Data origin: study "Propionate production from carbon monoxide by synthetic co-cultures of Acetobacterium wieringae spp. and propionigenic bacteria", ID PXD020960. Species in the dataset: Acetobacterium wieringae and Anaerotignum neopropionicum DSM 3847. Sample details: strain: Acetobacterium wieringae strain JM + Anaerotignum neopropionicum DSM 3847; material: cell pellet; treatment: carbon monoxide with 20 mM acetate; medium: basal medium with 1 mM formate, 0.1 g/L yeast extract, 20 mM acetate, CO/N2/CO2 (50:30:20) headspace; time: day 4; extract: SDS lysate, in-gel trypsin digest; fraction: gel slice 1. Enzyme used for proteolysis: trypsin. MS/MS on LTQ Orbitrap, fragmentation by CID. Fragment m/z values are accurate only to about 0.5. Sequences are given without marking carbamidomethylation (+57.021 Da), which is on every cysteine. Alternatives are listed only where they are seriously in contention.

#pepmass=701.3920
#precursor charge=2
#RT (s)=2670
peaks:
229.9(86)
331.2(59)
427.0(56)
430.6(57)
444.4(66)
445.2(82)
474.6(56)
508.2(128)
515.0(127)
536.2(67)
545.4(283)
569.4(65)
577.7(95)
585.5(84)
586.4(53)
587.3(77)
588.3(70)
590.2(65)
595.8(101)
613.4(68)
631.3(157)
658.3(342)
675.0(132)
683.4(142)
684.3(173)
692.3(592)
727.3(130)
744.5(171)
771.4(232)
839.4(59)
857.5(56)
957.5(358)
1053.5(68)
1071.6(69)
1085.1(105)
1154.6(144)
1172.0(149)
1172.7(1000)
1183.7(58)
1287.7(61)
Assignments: {"331.2": "y3", "545.4": "y5", "658.3": "y6", "771.4": "y7", "957.5": "y8", "1172.7": "y10", "229.9": "b2", "445.2": "b4", "631.3": "b5", "744.5": "b6", "857.5": "b7", "1071.6": "b9", "1154.6": "y10-H2O", "577.7": "y10-H2O^2+", "427.0": "b4-H2O", "613.4": "b5-H2O", "727.3": "b6-NH3", "839.4": "b7-H2O", "1053.5": "b9-H2O", "692.3": "parent-H2O^2+"}
Best match: TQSQWLIDVLAK, probability 99%
Mods: none; Calculated mass: 1400.7664 Da; Precursor mass error: +2.2 ppm; Share of listed intensity explained: 69%; Backbone bonds with an ion: 6 of 11; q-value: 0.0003; Neutral mass: 1400.769 Da; Residues whose order the peaks leave open: T1-Q2, S3-Q4, D8-V9, L10-K12